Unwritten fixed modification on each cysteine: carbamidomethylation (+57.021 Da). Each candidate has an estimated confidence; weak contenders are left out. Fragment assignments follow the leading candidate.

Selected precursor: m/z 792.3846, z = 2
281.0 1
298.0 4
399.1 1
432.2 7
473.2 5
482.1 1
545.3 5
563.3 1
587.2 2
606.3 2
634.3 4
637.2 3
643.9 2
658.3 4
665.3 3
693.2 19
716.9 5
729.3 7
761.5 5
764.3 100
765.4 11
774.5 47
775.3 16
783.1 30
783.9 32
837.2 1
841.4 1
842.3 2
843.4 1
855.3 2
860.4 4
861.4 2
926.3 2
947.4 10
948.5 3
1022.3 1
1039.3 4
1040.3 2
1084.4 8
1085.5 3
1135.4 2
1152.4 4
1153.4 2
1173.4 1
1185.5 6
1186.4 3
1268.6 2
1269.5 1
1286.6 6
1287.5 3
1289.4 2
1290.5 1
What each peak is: y3 +HNR[Label:13C(6)] at 432.2, y4 +I at 545.3, y5 +L at 658.3, y6 +A at 729.3, y7 +M at 860.4, y8 +S at 947.4, y9 +H at 1084.4, y10 +T at 1185.5, y11 +T at 1286.6, y11 2+ at 643.9, b2 +CH at 298.0, b5 +TTH at 637.2, b7 +SM at 855.3, b8 +A at 926.3, b9 +L at 1039.3, b10 +I at 1152.4, y7-H2O at 842.3, y11-H2O at 1268.6, b4-H2O at 482.1, b7-H2O at 837.2, b12-H2O 2+ at 693.2, precursor-H2O 2+ at 783.1, y7 isotope at 861.4, y8 isotope at 948.5, b9 isotope at 1040.3, y9 isotope at 1085.5, b10 isotope at 1153.4, y10 isotope at 1186.4, y11 isotope at 1287.5
Call: CHTTHSMALIHNR[Label:13C(6)] (prob. 0.99)
Molecular formula: C58[13C]6H104N24O19S2
Precursor mass error: -0.4 ppm
Share of listed intensity explained: 38%
From protein: DNA replication licensing factor MCM4 (MCM4, P33991)
Location: 331-343
Order taken from the database: C1-H2, H11-R13

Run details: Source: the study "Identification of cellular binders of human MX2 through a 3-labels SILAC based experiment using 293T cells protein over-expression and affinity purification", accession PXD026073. Sample origin: Homo sapiens. The study searches for cellular proteins that bind the interferon-induced antiviral protein MX2 in human 293T cells. Tagged MX2, MX1, the MX2 R11-13A mutant, GFP or GFP fused to the MX2 amino-terminal domain, or empty vector were over-expressed in cells labelled by 3-plex SILAC, affinity purified, pooled and compared by binding protein ratios. The sample: strain: 293T; material: cell lysate; extract: streptavidin affinity purification. The protease here was trypsin. Instrument for these spectra: LTQ Orbitrap Velos. The fragment scans are low resolution (about ±0.5 m/z).